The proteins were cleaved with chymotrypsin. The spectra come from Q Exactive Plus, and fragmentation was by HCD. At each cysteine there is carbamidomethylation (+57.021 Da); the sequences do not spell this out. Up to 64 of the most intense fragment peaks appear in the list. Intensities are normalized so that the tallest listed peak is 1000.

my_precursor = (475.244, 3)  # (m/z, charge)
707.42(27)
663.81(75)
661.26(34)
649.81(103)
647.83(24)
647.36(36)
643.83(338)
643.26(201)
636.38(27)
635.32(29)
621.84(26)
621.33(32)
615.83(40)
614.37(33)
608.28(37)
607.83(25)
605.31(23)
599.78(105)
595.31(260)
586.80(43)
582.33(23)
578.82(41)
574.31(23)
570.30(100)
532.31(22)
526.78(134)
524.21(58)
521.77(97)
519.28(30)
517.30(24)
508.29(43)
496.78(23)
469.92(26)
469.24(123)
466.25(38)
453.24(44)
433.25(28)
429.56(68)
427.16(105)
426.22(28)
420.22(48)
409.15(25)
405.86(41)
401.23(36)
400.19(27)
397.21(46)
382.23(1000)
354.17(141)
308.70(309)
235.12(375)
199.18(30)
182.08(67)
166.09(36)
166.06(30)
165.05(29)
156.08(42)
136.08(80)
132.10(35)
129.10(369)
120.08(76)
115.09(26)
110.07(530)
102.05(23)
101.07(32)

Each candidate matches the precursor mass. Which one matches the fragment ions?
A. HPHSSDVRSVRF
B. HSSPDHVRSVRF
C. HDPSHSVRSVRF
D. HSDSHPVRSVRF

A, that is, HPHSSDVRSVRF. b and y ions matched to peaks: 8 for A, 6 for B, 5 for C and 6 for D.

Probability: 0.99
Peak annotations: 166.09 [y1]; 508.29 [y4]; 382.23 [y6^2+]; 526.78 [y9^2+]; 595.31 [y10^2+]; 397.21 [y10^3+]; 643.83 [y11^2+]; 429.56 [y11^3+]; 235.12 [b2]; 661.26 [b6]; 647.36 [y5-NH3]; 586.80 [y10-NH3^2+]; 635.32 [y11-NH3^2+]; 354.17 [b3-H2O]; 643.26 [b6-H2O]; 469.24 [parent-H2O^3+]; 427.16 [int. HSSD]; 524.21 [int. PHSSD]; 110.07 [Imm-H]; 120.08 [Imm-F]